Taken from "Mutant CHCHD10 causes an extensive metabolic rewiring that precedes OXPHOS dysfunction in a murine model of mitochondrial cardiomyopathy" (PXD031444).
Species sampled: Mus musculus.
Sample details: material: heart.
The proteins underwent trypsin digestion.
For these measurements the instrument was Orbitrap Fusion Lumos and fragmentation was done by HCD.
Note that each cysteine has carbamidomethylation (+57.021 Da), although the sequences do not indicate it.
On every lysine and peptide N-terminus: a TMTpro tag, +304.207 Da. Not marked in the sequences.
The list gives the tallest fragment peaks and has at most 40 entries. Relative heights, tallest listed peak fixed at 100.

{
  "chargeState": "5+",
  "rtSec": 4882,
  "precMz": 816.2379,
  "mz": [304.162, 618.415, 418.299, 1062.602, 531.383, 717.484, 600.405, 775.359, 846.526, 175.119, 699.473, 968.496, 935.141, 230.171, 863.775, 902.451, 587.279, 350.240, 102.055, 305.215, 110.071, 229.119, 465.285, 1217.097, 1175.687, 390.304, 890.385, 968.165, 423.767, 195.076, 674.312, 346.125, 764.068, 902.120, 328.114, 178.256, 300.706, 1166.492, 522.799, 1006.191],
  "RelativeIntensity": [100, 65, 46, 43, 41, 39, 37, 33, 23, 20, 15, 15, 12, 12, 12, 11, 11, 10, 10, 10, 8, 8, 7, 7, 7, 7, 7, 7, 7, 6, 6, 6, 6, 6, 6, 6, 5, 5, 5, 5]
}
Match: LISVETDIVVDHYKEEKFEDTSPADER
Assignment confidence: 0.99
Calculated monoisotopic mass: 4076.1412 Da; Error: +2.9 ppm; Bonds covered: 17 of 26; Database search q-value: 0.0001; Source protein: Heat shock protein 75 kDa, mitochondrial (Trap1, Q9CQN1); Protein's organism: Mus musculus
Peak labels:
mz,ion
102.055,E immonium
110.071,H immonium
175.119,y1
229.119,internal VE
304.162,y2
305.215,whole tag
328.114,internal ETD-H2O
346.125,internal ETD
390.304,a1
418.299,b1
531.383,b2
587.279,y5
600.405,b3-H2O
618.415,b3
674.312,y6
699.473,b4-H2O
717.484,b4
775.359,y7
846.526,b5
863.775,y16^3
890.385,y8
902.120,y17^3
902.451,y17^3 13C
935.141,y18^3
968.165,y19^3
968.496,y19^3 13C
1062.602,b7
1166.492,y10
1175.687,b8